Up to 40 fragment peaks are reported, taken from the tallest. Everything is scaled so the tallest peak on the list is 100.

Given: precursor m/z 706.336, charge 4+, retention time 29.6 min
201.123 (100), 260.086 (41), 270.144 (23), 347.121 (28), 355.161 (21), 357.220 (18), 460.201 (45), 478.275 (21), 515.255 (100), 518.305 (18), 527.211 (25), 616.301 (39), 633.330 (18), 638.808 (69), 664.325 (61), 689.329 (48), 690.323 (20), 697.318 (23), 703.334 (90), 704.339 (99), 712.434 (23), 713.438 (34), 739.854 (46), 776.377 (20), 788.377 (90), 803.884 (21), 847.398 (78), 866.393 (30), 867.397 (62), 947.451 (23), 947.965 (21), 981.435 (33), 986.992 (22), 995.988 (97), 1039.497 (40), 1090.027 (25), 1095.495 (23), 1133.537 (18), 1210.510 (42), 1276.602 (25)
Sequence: LSSGDPSTSPSLSQTTPSKDTDDQSRK
Match confidence: very strong
Modifications: none
Monoisotopic mass: 2821.3214 Da
Explained intensity: 58%
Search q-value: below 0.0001
Precursor neutral mass: 2821.315 Da
Annotated peaks:
201.123 100 b2
260.086 41 internal SGD
270.144 23 b3-H2O
347.121 28 internal SSGD
355.161 21 ?
357.220 18 ?
460.201 45 b5
478.275 21 ?
515.255 100 ?
518.305 18 y4
527.211 25 ?
616.301 39 y5-NH3
633.330 18 y5
638.808 69 y11++
664.325 61 y18+++
689.329 48 y12++
690.323 20 ?
697.318 23 ?
703.334 90 ?
704.339 99 ?
712.434 23 ?
713.438 34 ?
739.854 46 y13++
776.377 20 ?
788.377 90 y22+++
803.884 21 y14++
847.398 78 y15++
866.393 30 ?
867.397 62 ?
947.451 23 y17++
947.965 21 ?
981.435 33 ?
986.992 22 ?
995.988 97 y18++
1039.497 40 y19++
1090.027 25 y20++
1095.495 23 b22++
1133.537 18 y21++
1210.510 42 ?
1276.602 25 y11

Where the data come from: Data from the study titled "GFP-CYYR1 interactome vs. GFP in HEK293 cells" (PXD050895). The sample derives from Homo sapiens. The sample: strain: HEK293; material: cell lysate; extract: GFP-Trap affinity pull-down. Enzymatic digestion was performed using trypsin. Spectra were recorded on Q Exactive HF-X using HCD fragmentation.